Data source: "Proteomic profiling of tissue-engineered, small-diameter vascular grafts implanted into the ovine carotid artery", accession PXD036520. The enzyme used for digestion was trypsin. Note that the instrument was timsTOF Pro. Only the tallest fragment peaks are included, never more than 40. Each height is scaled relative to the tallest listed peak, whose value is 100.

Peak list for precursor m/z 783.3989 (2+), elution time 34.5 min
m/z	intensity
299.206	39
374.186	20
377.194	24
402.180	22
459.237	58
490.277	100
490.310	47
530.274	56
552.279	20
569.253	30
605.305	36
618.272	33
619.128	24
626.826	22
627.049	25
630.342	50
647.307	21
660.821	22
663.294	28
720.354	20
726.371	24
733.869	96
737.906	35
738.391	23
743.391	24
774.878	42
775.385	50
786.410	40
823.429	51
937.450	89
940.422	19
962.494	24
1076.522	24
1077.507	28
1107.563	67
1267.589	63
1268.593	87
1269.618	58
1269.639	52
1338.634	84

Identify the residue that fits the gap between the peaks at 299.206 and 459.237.
The spacing of 160.031 matches cysteine (C) with carbamidomethylation, whose residue mass is 160.031.

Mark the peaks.
490.28 = y4, 733.87 = y13 2+, 937.45 = y8, 1268.59 = y11 iso1, 1338.63 = y12, 1107.56 = y10, 1267.59 = y11, 459.24 = b4, 823.43 = y7, 775.39 = p-NH3 2+ iso1, 774.88 = p-NH3 2+, 299.21 = b3, 605.31 = y5, 1076.52 = b10, 377.19 = y3, 726.37 = b7-NH3, 743.39 = b7, 402.18 = internal-AC(+57.02)GL, 660.82 = b12 2+

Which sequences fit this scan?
{"VKAC(+57.02)GLNFADLMAR": 0.99}